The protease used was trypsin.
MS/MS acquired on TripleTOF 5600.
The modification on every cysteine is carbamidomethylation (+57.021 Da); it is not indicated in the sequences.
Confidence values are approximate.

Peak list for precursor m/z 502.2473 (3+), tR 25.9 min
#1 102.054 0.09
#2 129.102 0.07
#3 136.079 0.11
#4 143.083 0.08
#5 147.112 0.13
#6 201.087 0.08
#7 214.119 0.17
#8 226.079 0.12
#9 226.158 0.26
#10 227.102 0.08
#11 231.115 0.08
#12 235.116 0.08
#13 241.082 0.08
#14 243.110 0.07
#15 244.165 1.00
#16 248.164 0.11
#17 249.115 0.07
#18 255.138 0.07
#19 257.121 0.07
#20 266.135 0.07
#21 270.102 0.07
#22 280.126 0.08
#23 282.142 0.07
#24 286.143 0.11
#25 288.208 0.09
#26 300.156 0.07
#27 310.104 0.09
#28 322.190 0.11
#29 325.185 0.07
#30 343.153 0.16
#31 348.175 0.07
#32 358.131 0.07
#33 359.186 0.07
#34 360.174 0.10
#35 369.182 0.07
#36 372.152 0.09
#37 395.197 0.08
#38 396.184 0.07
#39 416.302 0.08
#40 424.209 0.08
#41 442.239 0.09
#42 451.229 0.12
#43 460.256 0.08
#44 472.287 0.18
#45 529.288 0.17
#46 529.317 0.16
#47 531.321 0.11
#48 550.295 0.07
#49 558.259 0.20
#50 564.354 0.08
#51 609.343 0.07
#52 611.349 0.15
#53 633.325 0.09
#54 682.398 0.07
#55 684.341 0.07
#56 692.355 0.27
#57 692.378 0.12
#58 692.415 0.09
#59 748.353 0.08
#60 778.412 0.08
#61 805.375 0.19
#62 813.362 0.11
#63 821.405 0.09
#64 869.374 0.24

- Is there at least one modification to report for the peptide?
  No modification to report.

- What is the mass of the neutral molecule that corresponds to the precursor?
  With 1.00728 as the proton mass, (m/z − 1.00728) × 3 = 1503.720 Da.

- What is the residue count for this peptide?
  Its length is 14 residues.

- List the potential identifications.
  AAAEVNQEYGLDPK
Confidence in the match: 0.99

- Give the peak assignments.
  147.112 is y1, 244.165 is y2, 359.186 is y3, 529.288 is y5, 692.355 is y6, 821.405 is y7, 143.083 is b2, 214.119 is b3, 684.341 is b7, 813.362 is b8, 129.102 is y1-H2O, 282.142 is internal AEV-H2O, 300.156 is internal AEV, 372.152 is internal NQE, 102.054 is imm E